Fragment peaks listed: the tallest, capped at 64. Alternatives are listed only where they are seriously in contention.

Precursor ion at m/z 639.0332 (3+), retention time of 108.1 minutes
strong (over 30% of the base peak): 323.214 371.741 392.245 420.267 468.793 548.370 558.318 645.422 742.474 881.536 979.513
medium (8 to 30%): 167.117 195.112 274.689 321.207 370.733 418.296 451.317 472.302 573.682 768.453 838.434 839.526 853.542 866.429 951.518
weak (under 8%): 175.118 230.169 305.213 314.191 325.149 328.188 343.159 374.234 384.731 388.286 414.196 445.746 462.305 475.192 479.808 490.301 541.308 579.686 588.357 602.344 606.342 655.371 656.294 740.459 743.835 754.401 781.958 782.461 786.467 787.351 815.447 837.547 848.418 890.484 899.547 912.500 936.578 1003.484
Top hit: [+304.2071]-SPS[+79.9663]PLLPPPPPK[+304.2071] [0.98]
Modifications: a TMTpro tag on the N-terminus, phosphorylation on S3 and a TMTpro tag on K12 | Monoisotopic mass: 1914.0877 Da | Cleavages seen: 9 of 11 | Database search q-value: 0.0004 | Precursor neutral mass: 1914.078 Da | Stretches of unproven order: P2-S3, P4-L5
Identified fragments:
167.117 PP-CO internal
195.112 PP internal
274.689 y2^2
305.213 cleaved tag
323.214 y3^2
371.741 y4^2
392.245 b1
420.267 y5^2
451.317 y1
468.793 y6^2
475.192 PS[+79.9663]PL internal
548.370 y2
558.318 b3-H3PO4
645.422 y3
655.371 b4-H3PO4
656.294 b3
742.474 y4
768.453 b5-H3PO4
838.434 a5
839.526 y5
848.418 b5-H2O
866.429 b5
881.536 b6-H3PO4
936.578 y6
951.518 a6
979.513 b6

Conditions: Sample conditions: fraction: 5. Enzyme used for proteolysis: trypsin. Acquired with HCD fragmentation.